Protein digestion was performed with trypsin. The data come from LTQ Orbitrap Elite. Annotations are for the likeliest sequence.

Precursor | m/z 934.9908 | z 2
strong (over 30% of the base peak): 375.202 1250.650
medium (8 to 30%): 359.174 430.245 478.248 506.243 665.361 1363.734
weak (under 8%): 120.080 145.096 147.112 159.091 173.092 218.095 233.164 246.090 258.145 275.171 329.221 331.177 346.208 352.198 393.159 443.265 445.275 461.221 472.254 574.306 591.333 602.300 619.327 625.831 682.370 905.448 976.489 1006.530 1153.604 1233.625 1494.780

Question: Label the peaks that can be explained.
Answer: 1250.650 y11, 375.202 b3, 506.243 b4, 665.361 y6, 359.174 internal NML, 1363.734 y12, 478.248 a4, 393.159 internal FNM, 591.333 a5, 246.090 internal NM, 625.831 y11++, 619.327 b5, 472.254 internal LPFN, 1233.625 y11-NH3, 346.208 y3, 233.164 a2, 1006.530 y9, 602.300 b5-NH3, 445.275 y4, 1153.604 y10, 218.095 internal NM-CO, 682.370 y12++, 1494.780 y13, 120.080 Imm-F, 275.171 y2, 147.112 y1, 258.145 y2-NH3

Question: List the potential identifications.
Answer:
* LFNMLPFNNIGYVAQK | confident, 99%

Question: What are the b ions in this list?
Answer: b3, b4 and b5.

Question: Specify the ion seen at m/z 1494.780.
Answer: That's y13 at m/z 1494.780, in other words the last 13 residues (MLPFNNIGYVAQK), charge 1+.

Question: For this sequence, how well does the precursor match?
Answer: +0.8 ppm, based on a calculated m/z of 934.9900.

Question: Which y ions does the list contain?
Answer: y1, y2, y3, y4, y6, y9, y10, y11, y12 and y13.